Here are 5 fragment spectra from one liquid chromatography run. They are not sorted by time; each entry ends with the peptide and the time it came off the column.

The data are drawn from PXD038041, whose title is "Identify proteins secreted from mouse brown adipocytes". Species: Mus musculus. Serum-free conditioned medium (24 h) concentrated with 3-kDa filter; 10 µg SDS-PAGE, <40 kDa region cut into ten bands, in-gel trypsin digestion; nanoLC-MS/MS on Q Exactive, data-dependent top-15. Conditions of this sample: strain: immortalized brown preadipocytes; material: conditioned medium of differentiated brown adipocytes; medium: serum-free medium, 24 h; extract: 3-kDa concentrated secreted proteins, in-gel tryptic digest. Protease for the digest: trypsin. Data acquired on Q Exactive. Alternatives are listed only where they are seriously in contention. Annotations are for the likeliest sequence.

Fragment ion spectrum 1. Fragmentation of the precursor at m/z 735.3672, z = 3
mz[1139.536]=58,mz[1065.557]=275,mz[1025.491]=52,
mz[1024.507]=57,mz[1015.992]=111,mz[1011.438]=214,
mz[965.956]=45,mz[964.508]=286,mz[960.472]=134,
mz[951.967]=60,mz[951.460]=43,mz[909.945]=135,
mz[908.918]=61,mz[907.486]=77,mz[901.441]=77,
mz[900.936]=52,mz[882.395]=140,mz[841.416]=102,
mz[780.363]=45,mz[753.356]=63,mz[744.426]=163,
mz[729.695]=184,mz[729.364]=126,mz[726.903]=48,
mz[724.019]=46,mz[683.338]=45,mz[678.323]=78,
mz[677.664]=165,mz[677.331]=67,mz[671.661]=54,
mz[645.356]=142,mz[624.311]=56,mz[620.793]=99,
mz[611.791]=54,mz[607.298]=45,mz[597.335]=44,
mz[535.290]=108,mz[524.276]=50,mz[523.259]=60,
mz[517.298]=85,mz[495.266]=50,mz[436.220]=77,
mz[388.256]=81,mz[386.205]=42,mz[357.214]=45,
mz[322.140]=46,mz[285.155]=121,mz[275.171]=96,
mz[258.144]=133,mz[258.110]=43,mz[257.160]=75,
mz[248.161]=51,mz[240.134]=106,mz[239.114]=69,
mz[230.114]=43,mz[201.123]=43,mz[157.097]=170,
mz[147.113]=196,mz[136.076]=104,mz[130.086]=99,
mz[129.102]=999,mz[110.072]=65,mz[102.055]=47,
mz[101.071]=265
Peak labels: 147.113: y1, 275.171: y2, 388.256: y3, 517.298: y4, 645.356: y5, 744.426: y6, 907.486: y7, 964.508: y8, 1065.557: y9, 597.335: y10 2+, 841.416: y14 2+, 909.945: y15 2+, 960.472: y16 2+, 1024.507: y17 2+, 683.338: y17 3+, 157.097: b2, 285.155: b3, 386.205: b4, 523.259: b5, 624.311: b6, 753.356: b7, 882.395: b8, 1011.438: b9, 1139.536: b10, 620.793: b11 2+, 780.363: b14 2+, 908.918: b16 2+, 130.086: y1-NH3, 258.144: y2-NH3, 524.276: y9-H2O 2+, 900.936: y15-H2O 2+, 901.441: y15-NH3 2+, 951.460: y16-H2O 2+, 951.967: y16-NH3 2+, 1015.992: y17-NH3 2+, 611.791: b11-H2O 2+, 129.102: a2, 257.160: a3, 495.266: a5, 729.364: precursor-H2O 3+, 729.695: precursor-NH3 3+, 230.114: int QT, 239.114: int TH, 258.110: int QE, 322.140: int TGY, 101.071: Imm-Q, 102.055: Imm-E, 110.072: Imm-H, 136.076: Imm-Y
Match: GVQTHTEEEKTGYVQELQK
Confidence: 0.99
Lower-ranked matches: none
RT: 16.3 min

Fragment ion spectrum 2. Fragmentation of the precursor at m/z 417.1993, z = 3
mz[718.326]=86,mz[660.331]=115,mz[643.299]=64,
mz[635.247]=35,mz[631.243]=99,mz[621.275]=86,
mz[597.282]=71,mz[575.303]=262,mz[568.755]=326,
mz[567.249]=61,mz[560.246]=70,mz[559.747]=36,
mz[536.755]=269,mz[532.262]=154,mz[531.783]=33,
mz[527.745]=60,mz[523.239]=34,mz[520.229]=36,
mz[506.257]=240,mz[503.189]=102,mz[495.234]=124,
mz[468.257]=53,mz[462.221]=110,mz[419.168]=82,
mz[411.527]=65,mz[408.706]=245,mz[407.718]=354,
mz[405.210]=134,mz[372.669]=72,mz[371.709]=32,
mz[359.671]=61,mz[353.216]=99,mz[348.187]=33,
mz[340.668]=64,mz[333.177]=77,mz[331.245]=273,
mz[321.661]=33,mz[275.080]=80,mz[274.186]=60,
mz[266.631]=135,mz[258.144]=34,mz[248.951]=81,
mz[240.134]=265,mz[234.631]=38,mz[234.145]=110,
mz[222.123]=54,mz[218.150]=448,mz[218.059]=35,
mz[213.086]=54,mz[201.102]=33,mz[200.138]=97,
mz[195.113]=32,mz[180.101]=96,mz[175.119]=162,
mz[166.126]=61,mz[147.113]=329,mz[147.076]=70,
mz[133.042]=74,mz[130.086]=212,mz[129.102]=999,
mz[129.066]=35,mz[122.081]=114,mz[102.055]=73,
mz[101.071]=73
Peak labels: 147.113: y1, 234.145: y2, 348.187: y3, 405.210: y4, 506.257: y5, 621.275: y6, 718.326: y7, 359.671: y7 2+, 495.234: y9 2+, 568.755: y10 2+, 532.262: b4, 266.631: b4 2+, 372.669: b6 2+, 129.102: y1-H2O, 130.086: y1-NH3, 536.755: y10-CH4SO 2+, 559.747: y10-H2O 2+, 560.246: y10-NH3 2+, 468.257: b4-CH4SO, 411.527: precursor-NH3 3+, 419.168: int M[Oxidation]RD
Match: IM[Oxidation]RDPDTGNSK
Confidence: 0.99
Lower-ranked matches: none
RT: 11.4 min

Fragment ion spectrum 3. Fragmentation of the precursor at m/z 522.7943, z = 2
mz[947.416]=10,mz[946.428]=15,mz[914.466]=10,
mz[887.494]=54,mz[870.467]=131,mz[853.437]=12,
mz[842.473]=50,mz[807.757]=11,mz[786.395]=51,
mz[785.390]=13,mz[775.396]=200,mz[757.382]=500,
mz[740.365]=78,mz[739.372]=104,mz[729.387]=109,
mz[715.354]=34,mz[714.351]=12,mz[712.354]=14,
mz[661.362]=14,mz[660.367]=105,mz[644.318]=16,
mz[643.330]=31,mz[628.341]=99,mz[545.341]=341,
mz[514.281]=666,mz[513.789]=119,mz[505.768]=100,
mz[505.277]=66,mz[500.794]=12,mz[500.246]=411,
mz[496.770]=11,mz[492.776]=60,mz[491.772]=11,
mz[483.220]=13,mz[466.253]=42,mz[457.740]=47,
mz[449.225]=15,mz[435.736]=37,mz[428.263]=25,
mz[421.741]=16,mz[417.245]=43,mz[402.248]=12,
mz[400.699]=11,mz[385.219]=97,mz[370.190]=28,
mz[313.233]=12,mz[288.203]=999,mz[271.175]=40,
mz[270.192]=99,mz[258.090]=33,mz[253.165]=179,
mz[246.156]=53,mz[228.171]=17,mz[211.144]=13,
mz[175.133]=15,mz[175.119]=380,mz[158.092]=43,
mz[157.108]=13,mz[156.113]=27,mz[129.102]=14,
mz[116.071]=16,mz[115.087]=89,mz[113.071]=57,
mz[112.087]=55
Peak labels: 175.119: y1, 288.203: y2, 417.245: y3, 545.341: y4, 660.367: y5, 775.396: y6, 466.253: y7 2+, 270.192: b2, 385.219: b3, 500.246: b4, 628.341: b5, 757.382: b6, 870.467: b7, 435.736: b7 2+, 157.108: y1-H2O, 158.092: y1-NH3, 271.175: y2-NH3, 914.466: y7-NH3, 457.740: y7-NH3 2+, 253.165: b2-NH3, 483.220: b4-NH3, 739.372: b6-H2O, 370.190: b6-H2O 2+, 853.437: b7-NH3, 729.387: a6, 842.473: a7, 513.789: precursor-H2O 2+, 514.281: precursor-NH3 2+, 112.087: Imm-R-NH3
Match: LRDDKELR
Confidence: 0.99
Lower-ranked matches: none
RT: 12.6 min

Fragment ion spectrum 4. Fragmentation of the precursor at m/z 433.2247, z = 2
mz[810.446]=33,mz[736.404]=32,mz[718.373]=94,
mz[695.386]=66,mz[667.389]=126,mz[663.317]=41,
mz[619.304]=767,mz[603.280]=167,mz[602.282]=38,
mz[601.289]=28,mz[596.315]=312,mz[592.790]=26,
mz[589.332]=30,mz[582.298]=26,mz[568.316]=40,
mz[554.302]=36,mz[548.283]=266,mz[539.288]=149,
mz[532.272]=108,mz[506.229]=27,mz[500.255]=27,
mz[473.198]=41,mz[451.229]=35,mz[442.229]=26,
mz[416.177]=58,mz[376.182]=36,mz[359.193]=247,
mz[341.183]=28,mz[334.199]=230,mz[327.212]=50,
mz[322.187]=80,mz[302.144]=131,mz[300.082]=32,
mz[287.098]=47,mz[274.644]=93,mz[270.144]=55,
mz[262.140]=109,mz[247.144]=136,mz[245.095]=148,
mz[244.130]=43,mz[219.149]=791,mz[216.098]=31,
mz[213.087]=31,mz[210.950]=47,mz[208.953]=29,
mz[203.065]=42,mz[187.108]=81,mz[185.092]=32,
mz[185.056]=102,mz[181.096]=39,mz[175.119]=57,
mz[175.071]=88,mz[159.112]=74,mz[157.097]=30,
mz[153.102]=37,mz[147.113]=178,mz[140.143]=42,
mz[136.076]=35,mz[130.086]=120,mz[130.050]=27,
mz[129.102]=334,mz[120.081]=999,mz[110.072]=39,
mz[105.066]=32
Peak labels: 147.113: y1, 262.140: y2, 376.182: y3, 532.272: y5, 619.304: y6, 718.373: y7, 247.144: b2, 129.102: y1-H2O, 130.086: y1-NH3, 244.130: y2-H2O, 416.177: y4-NH3, 601.289: y6-H2O, 602.282: y6-NH3, 219.149: a2, 157.097: int VG, 159.112: int VS-CO, 187.108: int VS, 287.098: int GND, 120.081: Imm-F
Match: FVSVGNDK
Confidence: 0.99
Lower-ranked matches: none
RT: 15.3 min

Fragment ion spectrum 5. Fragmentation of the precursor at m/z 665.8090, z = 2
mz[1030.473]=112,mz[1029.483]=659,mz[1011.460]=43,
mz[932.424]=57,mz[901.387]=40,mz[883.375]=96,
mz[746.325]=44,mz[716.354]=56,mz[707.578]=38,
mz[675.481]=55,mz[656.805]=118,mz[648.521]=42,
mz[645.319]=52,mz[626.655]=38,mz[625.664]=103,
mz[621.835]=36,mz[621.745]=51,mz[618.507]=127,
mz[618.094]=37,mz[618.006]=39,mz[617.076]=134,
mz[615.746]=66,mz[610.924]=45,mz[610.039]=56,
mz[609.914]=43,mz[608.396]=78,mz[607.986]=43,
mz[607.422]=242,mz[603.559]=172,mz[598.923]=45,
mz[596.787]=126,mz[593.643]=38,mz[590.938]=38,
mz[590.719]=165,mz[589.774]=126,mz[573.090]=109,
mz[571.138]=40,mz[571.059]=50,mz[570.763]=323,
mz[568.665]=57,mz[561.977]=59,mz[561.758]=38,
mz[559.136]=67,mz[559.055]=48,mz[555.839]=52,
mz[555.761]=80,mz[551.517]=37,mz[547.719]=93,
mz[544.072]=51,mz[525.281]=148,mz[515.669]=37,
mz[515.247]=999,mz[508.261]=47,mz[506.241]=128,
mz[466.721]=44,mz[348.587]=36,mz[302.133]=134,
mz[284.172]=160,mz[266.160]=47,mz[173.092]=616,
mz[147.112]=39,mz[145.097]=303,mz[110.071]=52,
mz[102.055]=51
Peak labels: 147.112: y1, 284.172: y2, 508.261: y4, 645.319: y5, 716.354: y6, 932.424: y8, 466.721: y8 2+, 1029.483: y9, 515.247: y9 2+, 173.092: b2, 302.133: b3, 266.160: y2-H2O, 1011.460: y9-H2O, 506.241: y9-H2O 2+, 570.763: y10-H2O 2+, 145.097: a2, 656.805: precursor-H2O 2+, 102.055: Imm-E, 110.071: Imm-H
Match: TAEPSEAHSHHK
Confidence: 0.99
Lower-ranked matches: none
RT: 10.5 min